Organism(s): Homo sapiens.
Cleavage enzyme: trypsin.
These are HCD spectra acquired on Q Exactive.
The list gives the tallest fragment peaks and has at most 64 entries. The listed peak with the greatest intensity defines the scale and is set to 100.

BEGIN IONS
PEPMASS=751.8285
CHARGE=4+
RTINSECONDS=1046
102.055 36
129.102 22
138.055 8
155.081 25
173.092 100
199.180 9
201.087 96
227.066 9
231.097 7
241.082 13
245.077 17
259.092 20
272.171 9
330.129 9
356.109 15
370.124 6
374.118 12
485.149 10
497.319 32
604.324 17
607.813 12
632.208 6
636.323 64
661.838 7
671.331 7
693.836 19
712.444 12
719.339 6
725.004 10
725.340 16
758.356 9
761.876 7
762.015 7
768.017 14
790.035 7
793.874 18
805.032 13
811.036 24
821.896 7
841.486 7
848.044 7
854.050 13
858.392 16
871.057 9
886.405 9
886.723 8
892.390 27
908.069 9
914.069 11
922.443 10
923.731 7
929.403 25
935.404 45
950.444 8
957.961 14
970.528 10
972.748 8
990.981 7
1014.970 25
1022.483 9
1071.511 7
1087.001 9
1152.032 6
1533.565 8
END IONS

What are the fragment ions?
272.171 y2+ +PR
497.319 y4+ +PK
712.444 y6+ +SK
841.486 y7+ +E
970.528 y8+ +E
607.813 y10++ +PM[+15.9949]
636.323 y11++ +G
693.836 y12++ +D
758.356 y13++ +E
793.874 y14++ +A
858.392 y15++ +E
922.443 y16++ +K
957.961 y17++ +A
1022.483 y18++ +E
1087.001 y19++ +E
725.004 y19+++
768.017 y20+++ +E
811.036 y21+++ +E
854.050 y22+++ +E
892.390 y23+++ +D
935.404 y24+++ +E
201.087 b2+ +AE
330.129 b3+ +E
604.324 y11-CH4SO++
661.838 y12-CH4SO++
761.876 y14-CH4SO++
173.092 a2+
155.081 internal GP
227.066 internal ED-H2O
231.097 internal EE-CO
241.082 internal EE-H2O
245.077 internal ED
259.092 internal EE
356.109 internal EED-H2O
374.118 internal EED
102.055 immonium E
725.340 y19+++ iso1

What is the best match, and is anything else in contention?
AEEDEEEEEAKEAEDGPM[+15.9949]EESKPKPR, probability 99%

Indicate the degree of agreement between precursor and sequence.
The m/z calculates to 751.8267, so the error is +2.5 ppm.